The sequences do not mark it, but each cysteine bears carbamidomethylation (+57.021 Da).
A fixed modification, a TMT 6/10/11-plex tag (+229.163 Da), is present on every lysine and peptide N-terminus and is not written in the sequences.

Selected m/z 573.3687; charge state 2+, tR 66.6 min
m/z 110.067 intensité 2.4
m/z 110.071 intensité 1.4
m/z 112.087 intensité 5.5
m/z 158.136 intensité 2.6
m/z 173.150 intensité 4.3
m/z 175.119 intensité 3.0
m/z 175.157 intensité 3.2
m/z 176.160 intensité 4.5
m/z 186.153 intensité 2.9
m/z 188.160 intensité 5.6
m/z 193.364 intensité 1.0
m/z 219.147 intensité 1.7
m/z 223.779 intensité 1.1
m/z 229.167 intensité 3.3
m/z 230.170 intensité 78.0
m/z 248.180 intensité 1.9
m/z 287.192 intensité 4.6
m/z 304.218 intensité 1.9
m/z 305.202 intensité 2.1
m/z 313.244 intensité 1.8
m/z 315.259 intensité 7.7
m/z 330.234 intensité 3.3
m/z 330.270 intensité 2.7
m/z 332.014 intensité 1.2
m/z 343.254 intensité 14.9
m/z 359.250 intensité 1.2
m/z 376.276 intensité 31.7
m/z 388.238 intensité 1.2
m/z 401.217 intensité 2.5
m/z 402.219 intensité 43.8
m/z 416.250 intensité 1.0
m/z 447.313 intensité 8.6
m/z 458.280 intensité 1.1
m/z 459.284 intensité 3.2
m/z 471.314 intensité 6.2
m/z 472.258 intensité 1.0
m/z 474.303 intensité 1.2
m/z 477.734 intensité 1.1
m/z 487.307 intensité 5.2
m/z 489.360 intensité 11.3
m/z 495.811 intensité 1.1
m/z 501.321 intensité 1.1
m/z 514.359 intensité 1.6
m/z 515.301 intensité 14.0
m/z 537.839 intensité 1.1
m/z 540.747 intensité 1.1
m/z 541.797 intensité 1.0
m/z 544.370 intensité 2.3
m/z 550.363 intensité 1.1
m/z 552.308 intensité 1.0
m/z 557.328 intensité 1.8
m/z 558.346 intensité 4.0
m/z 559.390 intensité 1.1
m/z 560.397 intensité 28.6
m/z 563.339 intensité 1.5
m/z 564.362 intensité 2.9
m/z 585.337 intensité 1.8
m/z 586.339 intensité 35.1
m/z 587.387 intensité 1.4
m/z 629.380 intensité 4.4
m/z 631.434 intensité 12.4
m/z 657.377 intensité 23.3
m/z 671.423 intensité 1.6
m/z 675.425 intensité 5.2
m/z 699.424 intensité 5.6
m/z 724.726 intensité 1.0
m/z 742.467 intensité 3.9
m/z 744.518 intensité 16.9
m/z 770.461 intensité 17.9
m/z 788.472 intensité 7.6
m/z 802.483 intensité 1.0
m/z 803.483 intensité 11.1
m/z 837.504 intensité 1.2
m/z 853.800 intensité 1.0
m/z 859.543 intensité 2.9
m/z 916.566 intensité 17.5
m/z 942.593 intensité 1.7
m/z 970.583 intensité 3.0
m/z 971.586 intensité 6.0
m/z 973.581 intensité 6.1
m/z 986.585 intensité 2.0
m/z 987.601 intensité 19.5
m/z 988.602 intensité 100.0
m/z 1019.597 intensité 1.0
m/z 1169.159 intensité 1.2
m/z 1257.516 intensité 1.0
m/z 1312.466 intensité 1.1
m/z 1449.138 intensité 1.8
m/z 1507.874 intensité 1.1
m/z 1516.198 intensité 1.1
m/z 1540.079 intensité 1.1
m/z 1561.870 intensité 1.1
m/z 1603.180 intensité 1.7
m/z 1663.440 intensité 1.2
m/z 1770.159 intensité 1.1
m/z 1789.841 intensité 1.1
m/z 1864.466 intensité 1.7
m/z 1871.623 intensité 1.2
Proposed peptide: GDLAALK (99%)
Modifications: only the fixed ones
Chemical formula: C46[13C]8H94N10[15N]2O14
Precursor mass error: +0.6 ppm
Bond coverage: 6 of 6
Observed mass: 1144.723 Da
Residues the ladder does not order: none
Ion assignments: 230.170 = tag ion, 287.192 = b1, 359.250 = y1-NH3, 376.276 = y1, 402.219 = b2, 487.307 = a3, 489.360 = y2, 515.301 = b3, 558.346 = a4, 560.397 = y3, 564.362 = precursor-H2O^2, 586.339 = b4, 629.380 = a5, 631.434 = y4, 657.377 = b5, 742.467 = a6, 744.518 = y5, 770.461 = b6, 859.543 = y6

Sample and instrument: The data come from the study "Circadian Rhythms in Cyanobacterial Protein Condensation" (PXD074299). Organism of origin: Synechococcus elongatus PCC 7942 = FACHB-805. Experimental condition: strain: PCC 7942; time: dusk; extract: insoluble pellet fraction. Protein digestion was performed with trypsin. Peptides were fragmented with HCD and the spectra were recorded on Orbitrap Fusion Lumos.